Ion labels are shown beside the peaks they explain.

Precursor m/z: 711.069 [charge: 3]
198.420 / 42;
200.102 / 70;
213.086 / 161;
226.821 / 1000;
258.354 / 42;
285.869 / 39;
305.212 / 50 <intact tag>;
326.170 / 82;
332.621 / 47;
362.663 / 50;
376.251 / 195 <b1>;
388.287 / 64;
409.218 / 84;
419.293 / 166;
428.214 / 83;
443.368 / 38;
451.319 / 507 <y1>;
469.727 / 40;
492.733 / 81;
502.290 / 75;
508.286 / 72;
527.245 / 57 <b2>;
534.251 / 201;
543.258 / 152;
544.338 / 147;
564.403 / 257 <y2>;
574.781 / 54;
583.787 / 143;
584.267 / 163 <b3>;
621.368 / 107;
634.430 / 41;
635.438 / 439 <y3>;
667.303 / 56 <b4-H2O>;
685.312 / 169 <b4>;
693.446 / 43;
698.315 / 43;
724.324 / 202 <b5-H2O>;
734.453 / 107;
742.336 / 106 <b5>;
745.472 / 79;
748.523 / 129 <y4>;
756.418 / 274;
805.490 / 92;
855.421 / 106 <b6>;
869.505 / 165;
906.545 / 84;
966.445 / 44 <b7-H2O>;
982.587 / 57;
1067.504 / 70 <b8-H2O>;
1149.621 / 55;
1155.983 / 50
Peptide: [+304.2071]-AC[+47.9847]GTGLETVAQIALK[+304.2071], 90%
Chemical formula: C79[13C]14H161N19[15N]4O30S
Explained intensity: 38%
Cleavages seen: 10 of 14
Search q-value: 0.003
Source protein: Acetyl-CoA acyltransferase (Bd2070, Q6MLE2)
Taxon: Bdellovibrio bacteriovorus
Measured neutral mass: 2130.185 Da

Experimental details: Proteolysis was carried out with trypsin. Spectra were acquired on Orbitrap Fusion Lumos.